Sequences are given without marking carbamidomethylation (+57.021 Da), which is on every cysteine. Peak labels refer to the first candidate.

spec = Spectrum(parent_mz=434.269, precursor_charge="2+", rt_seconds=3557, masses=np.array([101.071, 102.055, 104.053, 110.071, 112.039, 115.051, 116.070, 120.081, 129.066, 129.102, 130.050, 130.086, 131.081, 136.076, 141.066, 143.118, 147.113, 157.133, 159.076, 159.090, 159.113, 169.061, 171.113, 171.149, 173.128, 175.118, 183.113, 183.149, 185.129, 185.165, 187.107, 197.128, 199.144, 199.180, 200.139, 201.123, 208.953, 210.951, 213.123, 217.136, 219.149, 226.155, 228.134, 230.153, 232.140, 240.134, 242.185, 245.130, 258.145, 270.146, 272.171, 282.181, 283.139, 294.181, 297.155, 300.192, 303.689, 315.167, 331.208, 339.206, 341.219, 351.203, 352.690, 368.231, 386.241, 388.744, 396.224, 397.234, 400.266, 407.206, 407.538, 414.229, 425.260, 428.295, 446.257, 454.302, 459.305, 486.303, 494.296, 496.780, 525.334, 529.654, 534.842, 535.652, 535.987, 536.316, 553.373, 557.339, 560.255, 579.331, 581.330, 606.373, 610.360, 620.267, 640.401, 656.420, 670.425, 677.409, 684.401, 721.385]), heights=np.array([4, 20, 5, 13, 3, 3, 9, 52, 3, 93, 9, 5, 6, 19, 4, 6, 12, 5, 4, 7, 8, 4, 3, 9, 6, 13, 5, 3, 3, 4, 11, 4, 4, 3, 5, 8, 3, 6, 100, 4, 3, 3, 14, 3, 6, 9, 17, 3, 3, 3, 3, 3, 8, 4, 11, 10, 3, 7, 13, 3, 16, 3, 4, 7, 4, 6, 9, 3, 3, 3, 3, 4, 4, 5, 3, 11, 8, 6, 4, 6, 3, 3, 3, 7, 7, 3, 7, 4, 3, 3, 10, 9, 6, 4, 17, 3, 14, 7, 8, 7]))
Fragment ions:
m/z 115.05: b2+
m/z 116.07: y1+
m/z 200.14: a3+
m/z 213.12: y2+
m/z 228.13: b3+
m/z 240.13: internal GLS-H2O
m/z 258.15: internal GLS
m/z 282.18: internal LSV-H2O
m/z 297.16: b4-H2O+
m/z 300.19: internal LSV
m/z 315.17: b4+
m/z 341.22: y3+
m/z 386.24: a5+
m/z 396.22: b5-H2O+
m/z 414.23: b5+
m/z 425.26: parent-H2O++
m/z 454.30: y4+
m/z 553.37: y5+
m/z 640.40: y6+
Interpretation: GGLSVIKPP
Reliability: 99%
Calculated mass: 866.5226 Da | Explained intensity: 29% | Backbone bonds with an ion: 7 of 8 | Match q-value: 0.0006 | Residues whose order the peaks leave open: none

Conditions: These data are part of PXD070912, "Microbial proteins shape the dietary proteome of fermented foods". Sample details: material: tempeh; extract: SDS lysate, S-Trap tryptic peptides. Protease used: trypsin. Acquisition details: instrument Orbitrap Exploris 480, fragmentation HCD.